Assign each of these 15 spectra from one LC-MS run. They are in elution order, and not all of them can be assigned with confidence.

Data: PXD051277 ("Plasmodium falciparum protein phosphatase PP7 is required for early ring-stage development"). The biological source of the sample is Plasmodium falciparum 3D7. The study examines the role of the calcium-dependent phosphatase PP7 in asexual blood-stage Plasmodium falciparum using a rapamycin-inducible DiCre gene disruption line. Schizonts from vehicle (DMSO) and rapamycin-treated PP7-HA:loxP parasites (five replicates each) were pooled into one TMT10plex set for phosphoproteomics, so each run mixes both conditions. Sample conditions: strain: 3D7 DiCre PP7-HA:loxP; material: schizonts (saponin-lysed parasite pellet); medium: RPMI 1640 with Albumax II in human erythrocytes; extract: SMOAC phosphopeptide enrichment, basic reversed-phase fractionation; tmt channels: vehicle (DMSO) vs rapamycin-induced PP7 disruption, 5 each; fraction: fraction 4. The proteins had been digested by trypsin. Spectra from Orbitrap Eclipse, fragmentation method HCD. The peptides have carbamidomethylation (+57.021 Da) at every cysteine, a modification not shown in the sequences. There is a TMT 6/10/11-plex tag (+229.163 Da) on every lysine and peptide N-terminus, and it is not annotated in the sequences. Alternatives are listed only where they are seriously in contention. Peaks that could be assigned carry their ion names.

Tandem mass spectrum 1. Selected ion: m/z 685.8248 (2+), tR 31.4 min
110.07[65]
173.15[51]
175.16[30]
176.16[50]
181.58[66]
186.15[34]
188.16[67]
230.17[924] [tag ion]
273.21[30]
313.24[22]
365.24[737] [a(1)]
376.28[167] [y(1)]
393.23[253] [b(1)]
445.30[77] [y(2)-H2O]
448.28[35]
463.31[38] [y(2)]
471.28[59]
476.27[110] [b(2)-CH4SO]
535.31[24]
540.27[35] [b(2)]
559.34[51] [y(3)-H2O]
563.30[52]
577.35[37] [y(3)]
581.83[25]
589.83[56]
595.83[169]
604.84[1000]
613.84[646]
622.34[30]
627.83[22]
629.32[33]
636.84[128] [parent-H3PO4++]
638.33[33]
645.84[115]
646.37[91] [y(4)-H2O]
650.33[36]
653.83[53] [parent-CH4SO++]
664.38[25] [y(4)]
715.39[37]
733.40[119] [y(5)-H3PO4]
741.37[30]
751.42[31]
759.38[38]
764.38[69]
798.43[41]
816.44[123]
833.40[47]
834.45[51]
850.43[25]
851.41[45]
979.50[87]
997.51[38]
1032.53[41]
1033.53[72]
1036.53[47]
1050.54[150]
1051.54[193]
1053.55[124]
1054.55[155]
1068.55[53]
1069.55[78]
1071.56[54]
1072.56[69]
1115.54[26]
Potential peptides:
- YM(ox)S(ph)SNSK | 75%
- YM(ox)SS(ph)NSK | 25%
Localization is not certain.
Protein: Erythrocyte membrane-associated antigen (PF3D7_0703500, Q8IC35)

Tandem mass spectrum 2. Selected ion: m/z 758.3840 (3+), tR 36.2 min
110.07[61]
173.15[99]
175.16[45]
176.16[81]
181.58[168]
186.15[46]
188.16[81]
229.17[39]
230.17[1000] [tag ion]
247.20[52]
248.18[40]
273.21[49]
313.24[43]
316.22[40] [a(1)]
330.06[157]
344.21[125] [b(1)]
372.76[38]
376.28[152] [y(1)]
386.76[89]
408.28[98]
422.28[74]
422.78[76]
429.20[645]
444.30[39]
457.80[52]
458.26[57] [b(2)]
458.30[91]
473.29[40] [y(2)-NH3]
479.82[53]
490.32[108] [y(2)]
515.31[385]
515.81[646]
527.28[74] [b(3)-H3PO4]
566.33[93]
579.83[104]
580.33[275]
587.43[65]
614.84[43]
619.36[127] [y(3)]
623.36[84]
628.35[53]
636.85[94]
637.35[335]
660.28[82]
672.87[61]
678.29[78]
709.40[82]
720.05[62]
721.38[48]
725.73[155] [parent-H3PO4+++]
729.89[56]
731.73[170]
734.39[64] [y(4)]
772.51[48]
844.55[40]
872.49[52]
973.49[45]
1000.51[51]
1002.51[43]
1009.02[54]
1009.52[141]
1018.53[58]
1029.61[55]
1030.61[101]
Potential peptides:
- NNS(ph)NSINEKDENK | 65%
- NNSNS(ph)INEKDENK | 25%
Localization is not certain.
Protein: Uncharacterized protein (PF3D7_0318500, O77372)

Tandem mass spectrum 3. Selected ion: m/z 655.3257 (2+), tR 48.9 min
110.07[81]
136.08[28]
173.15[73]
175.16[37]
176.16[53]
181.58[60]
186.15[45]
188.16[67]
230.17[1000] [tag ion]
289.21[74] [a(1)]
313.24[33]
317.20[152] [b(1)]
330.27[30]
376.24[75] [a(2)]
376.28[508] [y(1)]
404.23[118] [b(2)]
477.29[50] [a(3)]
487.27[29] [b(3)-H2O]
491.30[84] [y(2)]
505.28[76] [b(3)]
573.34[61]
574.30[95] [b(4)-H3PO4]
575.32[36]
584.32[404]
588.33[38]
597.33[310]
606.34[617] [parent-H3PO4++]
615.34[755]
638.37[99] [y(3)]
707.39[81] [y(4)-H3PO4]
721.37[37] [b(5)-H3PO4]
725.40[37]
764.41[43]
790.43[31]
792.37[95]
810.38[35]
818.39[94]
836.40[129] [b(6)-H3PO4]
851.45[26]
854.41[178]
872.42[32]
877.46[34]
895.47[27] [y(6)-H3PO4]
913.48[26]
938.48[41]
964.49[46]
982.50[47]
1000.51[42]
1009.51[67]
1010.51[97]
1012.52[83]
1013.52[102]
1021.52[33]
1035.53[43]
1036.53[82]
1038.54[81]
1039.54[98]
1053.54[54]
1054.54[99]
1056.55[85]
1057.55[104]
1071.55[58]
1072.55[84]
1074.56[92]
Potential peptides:
- SSTS(ph)FDK | 90%
- SST(ph)SFDK | 10%
Localization is not certain.
Explained intensity: 44%
Protein: EELM2 domain-containing protein, putative (PF3D7_0519800, Q8I3R2)
Order not fixed by the main ion series: none

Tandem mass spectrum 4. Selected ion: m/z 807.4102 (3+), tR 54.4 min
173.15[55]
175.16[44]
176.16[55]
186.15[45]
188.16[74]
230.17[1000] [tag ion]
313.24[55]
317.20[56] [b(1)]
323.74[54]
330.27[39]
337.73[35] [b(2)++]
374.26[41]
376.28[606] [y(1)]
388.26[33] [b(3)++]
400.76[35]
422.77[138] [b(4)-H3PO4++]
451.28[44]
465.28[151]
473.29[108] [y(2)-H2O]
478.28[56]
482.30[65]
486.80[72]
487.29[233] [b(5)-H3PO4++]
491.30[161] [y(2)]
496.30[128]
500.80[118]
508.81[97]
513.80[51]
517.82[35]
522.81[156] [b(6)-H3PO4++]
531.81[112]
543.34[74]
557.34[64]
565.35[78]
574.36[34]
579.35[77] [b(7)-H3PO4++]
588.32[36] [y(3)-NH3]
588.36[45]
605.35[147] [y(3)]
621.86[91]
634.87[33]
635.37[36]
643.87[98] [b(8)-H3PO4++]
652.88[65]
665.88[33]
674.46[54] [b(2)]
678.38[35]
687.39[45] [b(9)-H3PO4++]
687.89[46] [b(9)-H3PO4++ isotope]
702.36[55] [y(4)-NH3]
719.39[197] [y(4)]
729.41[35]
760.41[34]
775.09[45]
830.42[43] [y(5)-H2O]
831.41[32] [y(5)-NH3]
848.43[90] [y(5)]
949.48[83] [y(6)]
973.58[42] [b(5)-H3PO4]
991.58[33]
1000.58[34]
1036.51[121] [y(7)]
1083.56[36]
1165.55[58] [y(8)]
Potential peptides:
- SKTS(ph)EALESTENNDK | 95%
Explained intensity: 63%
Protein: U4/U6.U5 small nuclear ribonucleoprotein, putative (PF3D7_0818000, C0H4V5)
Order not fixed by the main ion series: S4-L7

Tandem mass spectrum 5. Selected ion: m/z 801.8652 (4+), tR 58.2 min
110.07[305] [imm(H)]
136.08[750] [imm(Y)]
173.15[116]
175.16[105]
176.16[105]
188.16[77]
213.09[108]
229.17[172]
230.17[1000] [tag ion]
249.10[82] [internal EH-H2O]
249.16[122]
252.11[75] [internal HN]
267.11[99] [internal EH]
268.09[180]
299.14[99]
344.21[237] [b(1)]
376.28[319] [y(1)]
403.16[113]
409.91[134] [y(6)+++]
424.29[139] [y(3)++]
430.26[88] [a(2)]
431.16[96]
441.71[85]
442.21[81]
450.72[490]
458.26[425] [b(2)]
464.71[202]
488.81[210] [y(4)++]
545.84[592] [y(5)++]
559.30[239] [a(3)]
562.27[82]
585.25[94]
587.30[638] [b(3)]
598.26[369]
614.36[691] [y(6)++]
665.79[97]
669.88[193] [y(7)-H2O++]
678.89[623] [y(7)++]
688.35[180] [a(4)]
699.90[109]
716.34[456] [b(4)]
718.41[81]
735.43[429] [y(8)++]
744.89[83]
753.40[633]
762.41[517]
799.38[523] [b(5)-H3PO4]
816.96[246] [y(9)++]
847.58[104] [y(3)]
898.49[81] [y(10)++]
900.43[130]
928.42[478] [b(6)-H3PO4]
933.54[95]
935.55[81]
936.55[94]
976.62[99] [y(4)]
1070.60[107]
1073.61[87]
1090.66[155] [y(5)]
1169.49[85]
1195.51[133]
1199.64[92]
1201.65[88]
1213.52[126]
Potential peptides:
- NNEET(ph)ETS(ph)DYYIEHNENKK | 70%
- NNEET(ph)ET(ph)SDYYIEHNENKK | 20%
Localization is not certain.
Protein: Uncharacterized protein (PF3D7_1021700, Q8IJI6)

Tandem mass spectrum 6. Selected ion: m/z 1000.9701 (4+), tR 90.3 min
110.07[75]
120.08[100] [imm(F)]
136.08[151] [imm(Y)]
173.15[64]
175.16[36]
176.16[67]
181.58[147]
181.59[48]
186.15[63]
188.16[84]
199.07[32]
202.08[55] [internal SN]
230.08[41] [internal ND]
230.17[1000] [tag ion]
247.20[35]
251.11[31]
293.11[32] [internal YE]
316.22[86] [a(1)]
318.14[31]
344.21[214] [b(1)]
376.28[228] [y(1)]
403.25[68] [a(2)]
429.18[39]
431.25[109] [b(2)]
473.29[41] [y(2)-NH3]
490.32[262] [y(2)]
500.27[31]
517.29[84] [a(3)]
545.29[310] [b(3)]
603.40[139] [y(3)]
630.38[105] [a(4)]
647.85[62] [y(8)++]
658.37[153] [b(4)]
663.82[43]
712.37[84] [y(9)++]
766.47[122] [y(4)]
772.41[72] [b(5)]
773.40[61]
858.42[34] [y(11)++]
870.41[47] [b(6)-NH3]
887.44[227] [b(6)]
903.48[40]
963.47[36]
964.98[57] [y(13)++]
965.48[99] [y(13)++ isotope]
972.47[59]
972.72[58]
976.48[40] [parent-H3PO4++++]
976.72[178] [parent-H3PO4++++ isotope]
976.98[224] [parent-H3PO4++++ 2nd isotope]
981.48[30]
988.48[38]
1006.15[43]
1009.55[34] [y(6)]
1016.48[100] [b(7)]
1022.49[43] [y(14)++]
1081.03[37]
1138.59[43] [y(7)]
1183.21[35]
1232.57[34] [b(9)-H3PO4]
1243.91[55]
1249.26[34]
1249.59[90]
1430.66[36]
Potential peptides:
- NSNINDEFS(ph)ETQLRDNVYEERENEYINK | 65%
- NSNINDEFSET(ph)QLRDNVYEERENEYINK | 30%
Localization is not certain.
Protein: Transporter, putative (PF3D7_0305300, O97238)

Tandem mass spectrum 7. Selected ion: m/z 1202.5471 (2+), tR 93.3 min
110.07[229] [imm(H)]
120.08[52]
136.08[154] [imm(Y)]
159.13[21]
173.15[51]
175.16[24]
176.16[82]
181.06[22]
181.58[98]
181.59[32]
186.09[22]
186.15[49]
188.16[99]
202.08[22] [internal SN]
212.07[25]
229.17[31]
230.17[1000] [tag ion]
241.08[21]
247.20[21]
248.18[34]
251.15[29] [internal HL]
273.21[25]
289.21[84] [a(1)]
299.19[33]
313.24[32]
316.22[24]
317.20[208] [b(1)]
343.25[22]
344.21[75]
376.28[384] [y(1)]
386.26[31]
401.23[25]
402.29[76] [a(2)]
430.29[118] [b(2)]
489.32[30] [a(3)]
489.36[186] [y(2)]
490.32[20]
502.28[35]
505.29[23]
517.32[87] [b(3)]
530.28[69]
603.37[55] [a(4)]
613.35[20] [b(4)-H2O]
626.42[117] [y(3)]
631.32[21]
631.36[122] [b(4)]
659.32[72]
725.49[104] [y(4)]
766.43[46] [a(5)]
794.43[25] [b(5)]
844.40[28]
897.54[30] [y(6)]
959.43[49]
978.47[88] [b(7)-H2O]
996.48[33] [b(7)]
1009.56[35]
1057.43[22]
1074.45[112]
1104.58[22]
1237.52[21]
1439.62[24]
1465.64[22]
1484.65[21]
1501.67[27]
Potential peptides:
- SLSNYSDT(ph)SY(ph)GDVHLK | 30%
- SLSNYSDT(ph)S(ph)YGDVHLK | 25%
- SLSNYSDTS(ph)Y(ph)GDVHLK | 20%
- SLSNYS(ph)DTSY(ph)GDVHLK | 10%
Localization is not certain.
Protein: Phospholipid-transporting ATPase, putative (PF3D7_1223400, Q8I5I3)

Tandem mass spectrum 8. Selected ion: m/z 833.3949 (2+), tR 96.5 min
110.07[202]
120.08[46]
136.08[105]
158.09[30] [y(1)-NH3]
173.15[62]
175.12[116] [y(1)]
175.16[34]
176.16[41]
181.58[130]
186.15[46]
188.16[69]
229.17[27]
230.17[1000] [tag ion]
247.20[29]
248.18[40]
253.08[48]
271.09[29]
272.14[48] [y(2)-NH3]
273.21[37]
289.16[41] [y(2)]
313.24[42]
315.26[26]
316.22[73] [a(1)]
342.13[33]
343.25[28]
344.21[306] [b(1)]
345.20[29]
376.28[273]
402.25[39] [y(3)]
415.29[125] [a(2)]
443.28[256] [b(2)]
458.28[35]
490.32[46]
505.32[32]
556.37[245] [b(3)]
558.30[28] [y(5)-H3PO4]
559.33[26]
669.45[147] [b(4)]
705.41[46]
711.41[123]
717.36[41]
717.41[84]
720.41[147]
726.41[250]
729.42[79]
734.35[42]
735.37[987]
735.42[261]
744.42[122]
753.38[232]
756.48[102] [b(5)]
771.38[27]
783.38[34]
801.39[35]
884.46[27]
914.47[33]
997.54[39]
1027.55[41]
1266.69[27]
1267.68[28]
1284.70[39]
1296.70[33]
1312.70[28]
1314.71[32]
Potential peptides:
- NVLLSSS(ph)S(ph)SLNR | 25%
- NVLLSS(ph)SS(ph)SLNR | 25%
- NVLLSSS(ph)SS(ph)LNR | 20%
- NVLLSS(ph)SSS(ph)LNR | 15%
Localization is not certain.
Protein: RAVE complex protein Rav1 C-terminal domain-containing protein (PF3D7_0804500, A0A143ZZV5)

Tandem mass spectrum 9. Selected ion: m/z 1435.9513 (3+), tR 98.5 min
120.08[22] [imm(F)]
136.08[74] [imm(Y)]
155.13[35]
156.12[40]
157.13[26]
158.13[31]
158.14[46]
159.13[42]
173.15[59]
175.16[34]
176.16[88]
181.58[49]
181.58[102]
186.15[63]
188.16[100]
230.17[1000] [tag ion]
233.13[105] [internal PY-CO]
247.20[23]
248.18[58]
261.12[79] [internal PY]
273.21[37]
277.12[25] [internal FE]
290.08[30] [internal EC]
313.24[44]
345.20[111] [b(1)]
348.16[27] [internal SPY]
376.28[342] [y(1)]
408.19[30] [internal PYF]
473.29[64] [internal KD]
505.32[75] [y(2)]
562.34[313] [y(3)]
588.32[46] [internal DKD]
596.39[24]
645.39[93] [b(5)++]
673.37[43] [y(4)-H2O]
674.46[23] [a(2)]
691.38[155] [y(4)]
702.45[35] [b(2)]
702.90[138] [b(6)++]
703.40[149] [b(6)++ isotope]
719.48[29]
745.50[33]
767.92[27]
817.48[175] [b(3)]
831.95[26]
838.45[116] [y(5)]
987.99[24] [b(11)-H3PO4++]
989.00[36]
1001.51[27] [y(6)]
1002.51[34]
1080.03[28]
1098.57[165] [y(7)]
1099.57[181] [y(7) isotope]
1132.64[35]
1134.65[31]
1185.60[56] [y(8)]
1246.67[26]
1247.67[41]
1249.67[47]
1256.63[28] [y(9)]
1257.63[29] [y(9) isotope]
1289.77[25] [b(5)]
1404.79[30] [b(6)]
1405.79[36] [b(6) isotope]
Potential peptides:
- DKDKDDEQS(ph)EDS(ph)NYDECEASPYFEGEK | 50%
- DKDKDDEQS(ph)EDSNY(ph)DECEASPYFEGEK | 40%
- DKDKDDEQSEDS(ph)NY(ph)DECEASPYFEGEK | 5%
Localization is not certain.
Protein: EF-hand calcium-binding domain-containing protein, putative (PF3D7_1025000, Q8IJF4)

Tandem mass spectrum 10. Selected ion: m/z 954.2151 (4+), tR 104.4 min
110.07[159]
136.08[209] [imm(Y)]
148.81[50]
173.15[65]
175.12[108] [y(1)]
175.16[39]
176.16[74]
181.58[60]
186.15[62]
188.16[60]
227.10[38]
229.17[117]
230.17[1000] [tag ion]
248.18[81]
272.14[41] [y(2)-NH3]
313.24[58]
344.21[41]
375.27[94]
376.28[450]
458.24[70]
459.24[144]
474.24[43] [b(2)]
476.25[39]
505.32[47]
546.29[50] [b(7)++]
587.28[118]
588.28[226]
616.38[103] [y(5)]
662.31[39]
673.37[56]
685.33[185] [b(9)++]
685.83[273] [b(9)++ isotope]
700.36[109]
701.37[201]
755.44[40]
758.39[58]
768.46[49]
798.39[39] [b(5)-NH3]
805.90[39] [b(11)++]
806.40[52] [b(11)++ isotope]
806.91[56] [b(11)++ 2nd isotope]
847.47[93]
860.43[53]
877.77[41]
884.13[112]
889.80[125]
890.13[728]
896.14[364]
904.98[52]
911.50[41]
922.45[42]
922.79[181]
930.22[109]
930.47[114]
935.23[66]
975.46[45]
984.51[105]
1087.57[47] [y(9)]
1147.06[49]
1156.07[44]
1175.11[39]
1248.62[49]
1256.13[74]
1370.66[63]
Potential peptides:
- EDRGQYLYDIQY(ph)ENKGTDEINDTIINR | 80%
- EDRGQYLYDIQYENKGT(ph)DEINDTIINR | 10%
Localization is not certain.
Protein: Conserved oligomeric Golgi complex subunit 3, putative (PF3D7_1335700, Q8IDX3)

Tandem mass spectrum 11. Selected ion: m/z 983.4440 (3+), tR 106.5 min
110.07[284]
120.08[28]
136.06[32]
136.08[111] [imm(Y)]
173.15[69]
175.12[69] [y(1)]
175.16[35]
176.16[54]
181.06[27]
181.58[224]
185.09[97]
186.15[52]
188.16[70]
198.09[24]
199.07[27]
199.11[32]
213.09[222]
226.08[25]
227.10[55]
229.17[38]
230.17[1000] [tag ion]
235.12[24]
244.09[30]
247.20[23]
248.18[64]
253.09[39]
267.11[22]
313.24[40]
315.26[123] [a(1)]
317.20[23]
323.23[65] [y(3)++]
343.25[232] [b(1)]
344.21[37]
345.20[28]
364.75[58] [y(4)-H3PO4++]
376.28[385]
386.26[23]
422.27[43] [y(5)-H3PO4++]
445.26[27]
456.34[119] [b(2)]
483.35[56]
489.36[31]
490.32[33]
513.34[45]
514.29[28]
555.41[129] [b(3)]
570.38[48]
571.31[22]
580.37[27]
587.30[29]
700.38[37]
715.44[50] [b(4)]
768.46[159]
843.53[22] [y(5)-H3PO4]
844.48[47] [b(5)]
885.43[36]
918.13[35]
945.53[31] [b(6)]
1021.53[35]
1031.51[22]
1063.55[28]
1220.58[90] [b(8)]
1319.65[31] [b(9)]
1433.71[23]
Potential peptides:
- ILVCETCDVY(ph)ENSDDT(ph)LKR | 50%
- ILVCETCDVYENS(ph)DDT(ph)LKR | 45%
Localization is not certain.
Protein: Uncharacterized protein (PF3D7_1229000, Q8I5C8)

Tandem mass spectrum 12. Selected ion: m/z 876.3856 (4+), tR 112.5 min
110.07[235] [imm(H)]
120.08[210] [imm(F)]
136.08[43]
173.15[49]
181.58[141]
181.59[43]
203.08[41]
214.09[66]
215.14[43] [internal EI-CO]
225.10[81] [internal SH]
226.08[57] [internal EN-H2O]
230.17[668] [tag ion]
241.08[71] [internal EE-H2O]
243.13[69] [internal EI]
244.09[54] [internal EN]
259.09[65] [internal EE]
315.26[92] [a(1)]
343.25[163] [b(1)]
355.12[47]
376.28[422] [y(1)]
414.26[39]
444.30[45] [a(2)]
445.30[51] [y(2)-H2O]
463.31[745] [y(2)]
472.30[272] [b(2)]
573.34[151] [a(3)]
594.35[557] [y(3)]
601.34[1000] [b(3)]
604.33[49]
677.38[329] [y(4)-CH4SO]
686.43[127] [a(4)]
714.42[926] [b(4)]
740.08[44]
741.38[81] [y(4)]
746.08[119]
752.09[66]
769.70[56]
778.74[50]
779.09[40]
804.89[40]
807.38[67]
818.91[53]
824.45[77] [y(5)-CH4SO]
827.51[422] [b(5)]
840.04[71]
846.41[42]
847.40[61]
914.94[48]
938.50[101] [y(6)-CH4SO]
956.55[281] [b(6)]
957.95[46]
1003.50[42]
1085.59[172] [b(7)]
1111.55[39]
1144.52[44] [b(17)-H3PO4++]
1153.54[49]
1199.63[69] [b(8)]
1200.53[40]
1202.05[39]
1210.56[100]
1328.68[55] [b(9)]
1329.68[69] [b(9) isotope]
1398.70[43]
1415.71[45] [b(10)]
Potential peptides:
- LEEIIEENESHT(ph)ERT(ph)EGDNFM(ox)MSK | 70%
- LEEIIEENES(ph)HTERT(ph)EGDNFM(ox)MSK | 15%
- LEEIIEENES(ph)HT(ph)ERTEGDNFM(ox)MSK | 15%
Localization is not certain.
Protein: Uncharacterized protein (PF3D7_1227700, Q8I5E1)

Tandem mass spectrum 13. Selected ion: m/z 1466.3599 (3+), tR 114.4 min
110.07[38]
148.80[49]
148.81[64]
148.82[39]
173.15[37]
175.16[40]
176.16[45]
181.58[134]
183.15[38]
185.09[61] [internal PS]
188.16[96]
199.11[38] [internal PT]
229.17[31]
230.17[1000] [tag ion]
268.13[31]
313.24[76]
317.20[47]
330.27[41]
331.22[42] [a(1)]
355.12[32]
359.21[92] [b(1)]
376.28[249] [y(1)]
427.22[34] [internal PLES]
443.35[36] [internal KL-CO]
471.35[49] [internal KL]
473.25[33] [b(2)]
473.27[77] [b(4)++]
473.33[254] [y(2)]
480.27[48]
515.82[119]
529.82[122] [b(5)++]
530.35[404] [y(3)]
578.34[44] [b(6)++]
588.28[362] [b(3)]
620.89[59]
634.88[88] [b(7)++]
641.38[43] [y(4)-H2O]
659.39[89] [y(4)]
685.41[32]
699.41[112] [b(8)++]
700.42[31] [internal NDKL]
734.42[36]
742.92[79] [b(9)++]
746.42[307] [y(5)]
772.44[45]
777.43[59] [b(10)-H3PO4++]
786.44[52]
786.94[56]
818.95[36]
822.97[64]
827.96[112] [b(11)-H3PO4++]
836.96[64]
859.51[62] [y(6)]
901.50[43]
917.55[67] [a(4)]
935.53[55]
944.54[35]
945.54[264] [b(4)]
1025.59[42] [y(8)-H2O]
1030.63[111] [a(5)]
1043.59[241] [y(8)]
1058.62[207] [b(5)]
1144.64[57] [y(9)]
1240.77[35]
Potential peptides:
- ENDKLPLESS(ph)TITS(ph)PTESGSSDTEETPSISEGPK | 10%
- ENDKLPLESSTITS(ph)PTESGSS(ph)DTEETPSISEGPK | 5%
- ENDKLPLESSTITS(ph)PTES(ph)GSSDTEETPSISEGPK | 5%
- ENDKLPLESSTITS(ph)PTESGS(ph)SDTEETPSISEGPK | 5%
Localization is not certain.

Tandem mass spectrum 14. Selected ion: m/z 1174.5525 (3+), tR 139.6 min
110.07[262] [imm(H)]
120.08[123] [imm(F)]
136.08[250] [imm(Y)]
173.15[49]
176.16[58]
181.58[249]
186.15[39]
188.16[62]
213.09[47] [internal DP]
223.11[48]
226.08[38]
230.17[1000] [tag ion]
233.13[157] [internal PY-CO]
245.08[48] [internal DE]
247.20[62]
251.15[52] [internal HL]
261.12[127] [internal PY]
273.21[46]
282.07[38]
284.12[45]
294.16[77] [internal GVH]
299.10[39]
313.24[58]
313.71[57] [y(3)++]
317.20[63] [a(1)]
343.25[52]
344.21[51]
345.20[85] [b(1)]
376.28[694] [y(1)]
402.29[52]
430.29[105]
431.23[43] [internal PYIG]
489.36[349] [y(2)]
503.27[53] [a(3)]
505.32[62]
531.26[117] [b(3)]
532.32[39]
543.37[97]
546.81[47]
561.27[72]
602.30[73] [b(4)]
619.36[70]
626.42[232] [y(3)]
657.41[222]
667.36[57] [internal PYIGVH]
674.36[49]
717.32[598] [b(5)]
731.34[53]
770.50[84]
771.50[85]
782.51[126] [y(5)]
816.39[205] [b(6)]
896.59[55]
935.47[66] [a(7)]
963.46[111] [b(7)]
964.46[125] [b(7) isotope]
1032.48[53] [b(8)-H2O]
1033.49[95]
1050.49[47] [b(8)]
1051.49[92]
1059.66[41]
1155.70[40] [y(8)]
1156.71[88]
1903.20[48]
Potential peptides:
- DGEADVFSYADDENDS(ph)VIDPYIGVHLK | 55%
- DGEADVFSY(ph)ADDENDSVIDPYIGVHLK | 30%
Localization is not certain.
Protein: Ubiquitin carboxyl-terminal hydrolase (PF3D7_0413900, Q8I1U8)

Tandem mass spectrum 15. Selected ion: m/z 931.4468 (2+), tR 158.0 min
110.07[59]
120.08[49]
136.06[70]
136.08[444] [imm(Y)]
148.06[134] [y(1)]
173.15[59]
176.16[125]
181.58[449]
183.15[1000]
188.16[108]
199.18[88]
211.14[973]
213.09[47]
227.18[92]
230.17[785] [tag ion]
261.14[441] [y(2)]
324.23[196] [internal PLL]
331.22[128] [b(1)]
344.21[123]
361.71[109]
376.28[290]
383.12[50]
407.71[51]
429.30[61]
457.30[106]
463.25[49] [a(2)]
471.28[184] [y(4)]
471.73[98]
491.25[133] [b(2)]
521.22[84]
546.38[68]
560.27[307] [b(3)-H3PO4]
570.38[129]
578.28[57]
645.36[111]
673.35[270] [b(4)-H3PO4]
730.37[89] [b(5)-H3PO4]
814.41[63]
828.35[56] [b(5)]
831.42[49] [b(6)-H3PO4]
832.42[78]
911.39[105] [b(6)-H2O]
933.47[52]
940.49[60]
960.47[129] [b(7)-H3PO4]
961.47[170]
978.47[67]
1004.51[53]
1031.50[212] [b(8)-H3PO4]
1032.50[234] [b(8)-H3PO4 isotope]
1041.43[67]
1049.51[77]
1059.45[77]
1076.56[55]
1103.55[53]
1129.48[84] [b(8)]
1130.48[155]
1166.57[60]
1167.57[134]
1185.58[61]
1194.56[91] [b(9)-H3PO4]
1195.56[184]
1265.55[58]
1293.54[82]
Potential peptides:
- TCS(ph)IGTEAYVPLLE | 98%
Explained intensity: 40%
Protein: Falcipain-3 (FP3, Q8IIL0)
Order not fixed by the main ion series: S3-G5, T6-A8, Y9-V10, P11-L12